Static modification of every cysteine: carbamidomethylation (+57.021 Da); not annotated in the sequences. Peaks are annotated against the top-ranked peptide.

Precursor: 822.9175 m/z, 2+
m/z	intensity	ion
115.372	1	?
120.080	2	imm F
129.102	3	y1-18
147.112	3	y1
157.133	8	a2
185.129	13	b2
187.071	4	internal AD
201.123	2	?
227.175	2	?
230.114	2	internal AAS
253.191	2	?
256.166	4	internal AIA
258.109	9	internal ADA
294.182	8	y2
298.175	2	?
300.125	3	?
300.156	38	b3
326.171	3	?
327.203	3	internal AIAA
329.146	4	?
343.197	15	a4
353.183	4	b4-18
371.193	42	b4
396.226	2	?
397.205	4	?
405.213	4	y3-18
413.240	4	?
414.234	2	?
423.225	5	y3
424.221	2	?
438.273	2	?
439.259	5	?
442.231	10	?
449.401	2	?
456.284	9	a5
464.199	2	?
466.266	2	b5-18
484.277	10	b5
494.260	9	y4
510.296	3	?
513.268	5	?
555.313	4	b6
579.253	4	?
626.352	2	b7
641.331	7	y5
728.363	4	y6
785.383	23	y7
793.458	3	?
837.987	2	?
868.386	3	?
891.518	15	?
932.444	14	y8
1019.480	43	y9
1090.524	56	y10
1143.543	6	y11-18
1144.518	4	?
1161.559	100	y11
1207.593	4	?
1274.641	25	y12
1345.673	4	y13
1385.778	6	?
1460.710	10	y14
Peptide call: LADAIAASFGSFAEFK, probability 99%
Chemical formula: C77H113N17O23
Monoisotopic mass: 1643.8195 Da
Precursor error: +0.6 ppm
Intensity explained: 83%
Cleavages seen: 14 of 15
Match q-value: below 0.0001
Order taken from the database: L1-A2

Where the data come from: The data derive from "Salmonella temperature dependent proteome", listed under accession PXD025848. Taxon: Salmonella enterica subsp. enterica serovar Typhimurium str. 14028S. Experimental condition: strain: 14028s (NCTC 12023); genotype: wild type; material: whole cell lysate; treatment: growth temperature 20 °C; medium: LB medium. For digestion, trypsin was used. Which instrument? Q Exactive.